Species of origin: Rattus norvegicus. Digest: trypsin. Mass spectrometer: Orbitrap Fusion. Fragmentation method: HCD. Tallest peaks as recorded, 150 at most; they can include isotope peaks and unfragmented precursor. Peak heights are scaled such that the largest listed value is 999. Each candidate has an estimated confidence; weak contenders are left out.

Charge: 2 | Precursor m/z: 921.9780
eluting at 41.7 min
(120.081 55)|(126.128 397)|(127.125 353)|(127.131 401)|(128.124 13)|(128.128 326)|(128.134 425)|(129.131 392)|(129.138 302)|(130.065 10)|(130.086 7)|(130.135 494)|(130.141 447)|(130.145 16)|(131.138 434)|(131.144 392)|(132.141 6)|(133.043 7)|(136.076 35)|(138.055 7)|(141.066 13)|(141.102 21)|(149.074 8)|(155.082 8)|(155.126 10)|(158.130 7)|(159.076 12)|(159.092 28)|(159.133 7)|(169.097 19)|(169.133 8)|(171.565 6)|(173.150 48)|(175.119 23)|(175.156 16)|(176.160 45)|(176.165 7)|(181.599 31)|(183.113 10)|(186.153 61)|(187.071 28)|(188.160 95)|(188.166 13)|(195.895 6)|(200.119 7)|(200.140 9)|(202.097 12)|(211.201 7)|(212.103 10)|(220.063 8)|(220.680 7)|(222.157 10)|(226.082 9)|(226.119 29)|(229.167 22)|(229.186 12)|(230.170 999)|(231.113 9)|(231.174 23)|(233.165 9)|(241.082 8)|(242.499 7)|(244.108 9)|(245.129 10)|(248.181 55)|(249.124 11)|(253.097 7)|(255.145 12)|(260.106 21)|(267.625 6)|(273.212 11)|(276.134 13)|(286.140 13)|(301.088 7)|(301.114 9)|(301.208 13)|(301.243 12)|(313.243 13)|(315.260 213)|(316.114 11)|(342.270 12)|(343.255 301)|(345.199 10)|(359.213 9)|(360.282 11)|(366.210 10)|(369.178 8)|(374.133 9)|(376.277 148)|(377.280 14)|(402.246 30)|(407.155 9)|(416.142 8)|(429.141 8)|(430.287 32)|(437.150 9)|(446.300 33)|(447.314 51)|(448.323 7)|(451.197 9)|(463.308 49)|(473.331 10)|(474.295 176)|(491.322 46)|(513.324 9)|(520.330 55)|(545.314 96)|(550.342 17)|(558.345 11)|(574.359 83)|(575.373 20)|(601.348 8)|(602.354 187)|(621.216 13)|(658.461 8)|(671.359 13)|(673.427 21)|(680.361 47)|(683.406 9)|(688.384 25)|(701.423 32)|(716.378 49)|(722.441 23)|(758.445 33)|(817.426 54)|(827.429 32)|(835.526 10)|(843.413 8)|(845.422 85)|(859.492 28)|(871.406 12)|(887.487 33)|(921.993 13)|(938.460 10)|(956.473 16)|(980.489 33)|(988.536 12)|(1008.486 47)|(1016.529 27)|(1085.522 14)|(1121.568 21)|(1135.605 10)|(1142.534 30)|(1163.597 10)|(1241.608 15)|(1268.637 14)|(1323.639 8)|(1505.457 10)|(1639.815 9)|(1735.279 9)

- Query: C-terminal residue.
  Residue: lysine (K).

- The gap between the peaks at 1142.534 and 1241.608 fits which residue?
  Delta = 99.074; match: valine (V) (residue mass 99.068).

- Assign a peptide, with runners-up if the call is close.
    (tmt)-LMQVGEEFC(cam)GSK(tmt) - 99%

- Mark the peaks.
  * 230.170 = intact tag
* 130.135 = reporter ion
* 130.141 = reporter ion
* 131.138 = reporter ion
* 128.134 = reporter ion
* 127.131 = reporter ion
* 126.128 = reporter ion
* 129.131 = reporter ion
* 131.144 = reporter ion
* 127.125 = reporter ion
* 128.128 = reporter ion
* 129.138 = reporter ion
* 343.255 = b1
* 315.260 = a1
* 602.354 = b3
* 474.295 = b2
* 376.277 = y1
* 574.359 = a3
* 520.330 = y3
* 120.081 = immonium F
* 463.308 = y2
* 680.361 = y4
* 887.487 = b6
* 446.300 = a2
* 758.445 = b5
* 701.423 = b4
* 827.429 = y5
* 1142.534 = y8
* 859.492 = a6
* 1016.529 = b7
* 231.174 = intact tag isotope
* 673.427 = a4
* 956.473 = y6
* 130.145 = reporter ion
* 1241.608 = y9
* 1085.522 = y7
* 377.280 = y1 isotope
* 128.124 = reporter ion
* 286.140 = internal VGE
* 988.536 = a7
* 316.114 = internal GEE
* 1135.605 = a8
* 1163.597 = b8
* 938.460 = y6-H2O
* 683.406 = b4-H2O
* 437.150 = internal EFC(cam)
* 1323.639 = b9
* 133.043 = immonium C(cam)
* 132.141 = reporter ion isotope
Likely co-fragmented peptide: (tmt)-LSDGNEYLFQAK(tmt) [z=2] - b2 430.287, y2 447.314, b3 545.314, y3 575.373, b5 716.378, y4 722.441, y5 835.526, b6 845.422, b7 1008.486, b8 1121.568, b9 1268.637